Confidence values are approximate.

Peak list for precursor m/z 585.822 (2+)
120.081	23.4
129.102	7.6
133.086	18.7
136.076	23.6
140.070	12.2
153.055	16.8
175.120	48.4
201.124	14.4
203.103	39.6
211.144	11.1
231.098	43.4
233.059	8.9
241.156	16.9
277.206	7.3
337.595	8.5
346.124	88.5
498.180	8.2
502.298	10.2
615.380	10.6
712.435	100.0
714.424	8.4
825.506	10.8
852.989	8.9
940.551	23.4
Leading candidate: TEDIPLLVDR
Probability: 99%
Modifications: none; Formula: C51H87N13O18; Theoretical neutral mass: 1169.6292 Da; Share of listed intensity explained: 68%; Bond coverage: 6 of 9; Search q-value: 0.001; Source protein: Fis family transcriptional regulator (GCM10007049_32890, A0A918Q963); Location: 314-323; Measured neutral mass: 1169.629 Da; Stretches of unproven order: T1-E2, L7-D9
Explained peaks:
- y_1, 175.12
- y_4, 502.30
- y_5, 615.38
- y_6, 712.44
- y_7, 825.51
- y_8, 940.55
- b_2, 231.10
- b_3, 346.12
- a_2, 203.10
- internal IP, 211.14

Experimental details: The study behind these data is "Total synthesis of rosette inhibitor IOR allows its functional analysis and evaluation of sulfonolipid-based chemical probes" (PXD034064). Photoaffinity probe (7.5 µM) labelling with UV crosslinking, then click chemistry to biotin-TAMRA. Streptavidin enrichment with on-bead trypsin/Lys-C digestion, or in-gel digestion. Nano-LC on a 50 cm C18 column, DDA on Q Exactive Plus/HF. Digestion was done with trypsin.